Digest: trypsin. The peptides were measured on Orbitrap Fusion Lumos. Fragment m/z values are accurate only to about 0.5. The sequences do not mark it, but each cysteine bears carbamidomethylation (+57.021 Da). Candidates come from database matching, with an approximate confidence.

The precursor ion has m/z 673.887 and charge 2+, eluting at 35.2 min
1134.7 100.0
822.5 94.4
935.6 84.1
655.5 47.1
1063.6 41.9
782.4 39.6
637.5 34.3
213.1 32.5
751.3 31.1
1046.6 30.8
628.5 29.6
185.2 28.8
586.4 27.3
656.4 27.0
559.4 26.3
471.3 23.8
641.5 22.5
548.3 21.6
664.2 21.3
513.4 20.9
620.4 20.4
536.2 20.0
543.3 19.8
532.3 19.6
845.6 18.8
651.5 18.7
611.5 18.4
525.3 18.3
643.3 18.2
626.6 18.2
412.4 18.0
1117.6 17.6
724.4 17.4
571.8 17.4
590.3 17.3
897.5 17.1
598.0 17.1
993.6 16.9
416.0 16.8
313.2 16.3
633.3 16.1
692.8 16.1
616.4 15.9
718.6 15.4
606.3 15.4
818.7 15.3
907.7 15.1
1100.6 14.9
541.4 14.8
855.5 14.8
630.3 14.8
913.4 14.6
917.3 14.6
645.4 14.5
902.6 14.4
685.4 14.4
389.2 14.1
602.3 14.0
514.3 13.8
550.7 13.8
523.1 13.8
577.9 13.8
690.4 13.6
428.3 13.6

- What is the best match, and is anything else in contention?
  VLAQLANTFIEK, 99%

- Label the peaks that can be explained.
    185.2 a2
  213.1 b2
  389.2 y3
  412.4 b4
  525.3 b5
  620.4 y5-NH3
  637.5 y5
  751.3 y6
  822.5 y7
  935.6 y8
  1046.6 y9-NH3
  1063.6 y9
  1117.6 y10-NH3
  1134.7 y10

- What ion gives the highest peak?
  That peak, m/z 1134.7, is y10: the last 10 residues (AQLANTFIEK), charge 1+.

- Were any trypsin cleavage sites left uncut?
  Zero missed sites.

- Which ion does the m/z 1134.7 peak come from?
  m/z 1134.7 is assigned as y10, that is, the last 10 residues (AQLANTFIEK), charge 1+.

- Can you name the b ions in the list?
  b2, b4 and b5.